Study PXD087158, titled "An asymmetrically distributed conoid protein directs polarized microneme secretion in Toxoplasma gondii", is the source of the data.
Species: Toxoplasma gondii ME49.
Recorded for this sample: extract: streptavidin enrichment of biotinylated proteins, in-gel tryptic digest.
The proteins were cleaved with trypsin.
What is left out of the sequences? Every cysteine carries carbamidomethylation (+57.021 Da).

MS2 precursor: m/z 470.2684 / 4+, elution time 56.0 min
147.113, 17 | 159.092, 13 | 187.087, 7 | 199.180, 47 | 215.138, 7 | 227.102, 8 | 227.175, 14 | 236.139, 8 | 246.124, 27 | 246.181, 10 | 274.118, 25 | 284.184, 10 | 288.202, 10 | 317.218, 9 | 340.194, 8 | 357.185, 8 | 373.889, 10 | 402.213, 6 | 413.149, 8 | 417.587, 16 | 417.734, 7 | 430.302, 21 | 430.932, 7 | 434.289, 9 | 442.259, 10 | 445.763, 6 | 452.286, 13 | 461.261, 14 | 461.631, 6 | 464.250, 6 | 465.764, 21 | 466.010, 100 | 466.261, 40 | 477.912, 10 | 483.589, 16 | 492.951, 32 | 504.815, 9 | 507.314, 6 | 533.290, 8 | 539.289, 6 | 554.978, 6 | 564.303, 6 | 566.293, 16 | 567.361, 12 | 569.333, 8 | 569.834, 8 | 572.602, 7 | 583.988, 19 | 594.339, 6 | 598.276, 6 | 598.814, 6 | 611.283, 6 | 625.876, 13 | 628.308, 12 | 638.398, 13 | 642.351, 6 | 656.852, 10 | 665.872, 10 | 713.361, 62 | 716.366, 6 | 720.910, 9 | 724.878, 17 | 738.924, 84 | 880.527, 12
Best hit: KSWPELEKELAHLAVK
Estimated probability: 99%
Bonds covered: 13 of 15; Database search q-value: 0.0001; Protein match: dihydrolipoyllysine-residue succinyltransferase (TGME49_219550, A0A125YJF1); Organism: Toxoplasma gondii; Stretches of unproven order: P4-E5, E9-L10
Ions assigned: 147.113 -> y1 | 246.181 -> y2 | 317.218 -> y3 | 430.302 -> y4 | 567.361 -> y5 | 284.184 -> y5++ | 638.398 -> y6 | 880.527 -> y8 | 504.815 -> y9++ | 569.333 -> y10++ | 625.876 -> y11++ | 417.587 -> y11+++ | 738.924 -> y13++ | 492.951 -> y13+++ | 554.978 -> y14+++ | 583.988 -> y15+++ | 402.213 -> b3 | 628.308 -> b5 | 724.878 -> b12++ | 483.589 -> b12+++ | 611.283 -> b5-NH3 | 716.366 -> b12-NH3++ | 465.764 -> p-H2O++++ | 466.010 -> p-NH3++++ | 227.102 -> int. PE | 246.124 -> int. SW-CO | 274.118 -> int. SW | 159.092 -> imm. W | 466.261 -> p-NH3++++ isotope | 569.834 -> y10++ isotope